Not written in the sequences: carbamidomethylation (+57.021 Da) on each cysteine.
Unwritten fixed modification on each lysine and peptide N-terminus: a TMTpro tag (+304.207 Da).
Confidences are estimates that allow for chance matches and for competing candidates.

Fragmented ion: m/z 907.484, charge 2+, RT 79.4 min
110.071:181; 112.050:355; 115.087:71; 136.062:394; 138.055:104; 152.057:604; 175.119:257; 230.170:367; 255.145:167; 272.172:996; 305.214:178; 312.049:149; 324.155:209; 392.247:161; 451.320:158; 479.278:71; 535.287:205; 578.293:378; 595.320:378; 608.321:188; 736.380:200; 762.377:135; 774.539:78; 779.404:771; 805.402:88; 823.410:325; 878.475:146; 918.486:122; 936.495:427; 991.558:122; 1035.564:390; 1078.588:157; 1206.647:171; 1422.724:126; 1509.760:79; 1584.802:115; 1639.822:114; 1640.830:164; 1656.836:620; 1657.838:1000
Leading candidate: SSEQSLVPSPPEPR
Confidence in the match: near certain, 99%
Modifications: only the fixed ones; Elemental formula: C72[13C]7H129N19[15N]2O27; Theoretical neutral mass: 1812.9542 Da; Explained intensity: 56%; Cleavages seen: 10 of 13; Protein: Evolutionarily conserved signaling intermediate in Toll pathway, mitochondrial (ECSIT, Q9BQ95); Organism: Homo sapiens; Neutral mass: 1812.953 Da
Ion assignments:
* 175.12 = y1
* 255.15 = y2-NH3
* 272.17 = y2
* 305.21 = cleaved tag
* 324.16 = internal PPE
* 392.25 = b1
* 479.28 = b2
* 578.29 = y5-NH3
* 595.32 = y5
* 608.32 = b3
* 736.38 = b4
* 762.38 = y7-NH3
* 779.40 = y7
* 805.40 = b5-H2O
* 823.41 = b5
* 878.48 = y8
* 918.49 = b6-H2O
* 936.50 = b6
* 991.56 = y9
* 1035.56 = b7
* 1078.59 = y10
* 1206.65 = y11
* 1422.72 = y13

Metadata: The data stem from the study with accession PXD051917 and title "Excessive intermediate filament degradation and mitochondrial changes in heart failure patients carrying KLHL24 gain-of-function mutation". Source species: Homo sapiens. Peptides were produced with trypsin as the protease. Instrument used: Orbitrap Exploris 480. Fragmentation used: HCD.